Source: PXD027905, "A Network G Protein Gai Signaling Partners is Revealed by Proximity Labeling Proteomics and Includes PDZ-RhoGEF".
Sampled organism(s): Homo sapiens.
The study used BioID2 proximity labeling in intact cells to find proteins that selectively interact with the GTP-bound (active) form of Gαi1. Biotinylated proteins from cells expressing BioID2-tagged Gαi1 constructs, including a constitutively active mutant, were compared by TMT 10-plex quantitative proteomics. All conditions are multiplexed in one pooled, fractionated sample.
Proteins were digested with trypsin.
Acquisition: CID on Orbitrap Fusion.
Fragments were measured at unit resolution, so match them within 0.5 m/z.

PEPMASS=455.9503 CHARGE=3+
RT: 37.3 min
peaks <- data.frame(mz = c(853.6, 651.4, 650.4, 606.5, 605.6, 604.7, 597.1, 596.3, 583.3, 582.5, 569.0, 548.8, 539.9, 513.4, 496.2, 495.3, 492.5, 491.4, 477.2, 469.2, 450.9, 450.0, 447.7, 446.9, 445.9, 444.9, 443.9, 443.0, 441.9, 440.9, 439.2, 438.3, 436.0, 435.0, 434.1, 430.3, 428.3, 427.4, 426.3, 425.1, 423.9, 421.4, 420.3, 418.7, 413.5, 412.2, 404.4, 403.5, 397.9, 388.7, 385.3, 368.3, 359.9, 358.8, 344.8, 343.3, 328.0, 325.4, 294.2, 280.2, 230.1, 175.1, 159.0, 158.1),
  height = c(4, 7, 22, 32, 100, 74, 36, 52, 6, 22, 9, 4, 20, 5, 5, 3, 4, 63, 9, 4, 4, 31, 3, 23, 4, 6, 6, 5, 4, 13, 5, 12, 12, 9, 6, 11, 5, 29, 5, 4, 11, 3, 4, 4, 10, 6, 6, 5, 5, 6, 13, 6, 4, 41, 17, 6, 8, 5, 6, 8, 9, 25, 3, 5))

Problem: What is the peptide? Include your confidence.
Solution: (+229.16)-K(+229.16)EHQPLR, probability 99%

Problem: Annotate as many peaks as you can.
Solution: 175.1 (y1) | 385.3 (y3) | 513.4 (y4) | 650.4 (y5) | 358.8 (b2²⁺) | 853.6 (b3) | 427.4 (b3²⁺) | 491.4 (b4²⁺) | 539.9 (b5²⁺) | 596.3 (b6²⁺) | 158.1 (y1-NH3) | 450.0 (p-H2O³⁺) | 651.4 (y5 M+1)

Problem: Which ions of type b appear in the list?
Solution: b2, b3, b4, b5 and b6.

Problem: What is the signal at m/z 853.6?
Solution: At m/z 853.6: b3, corresponding to the first 3 residues (KEH), charge 1+.

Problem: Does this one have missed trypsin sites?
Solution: After K1; 1 in total.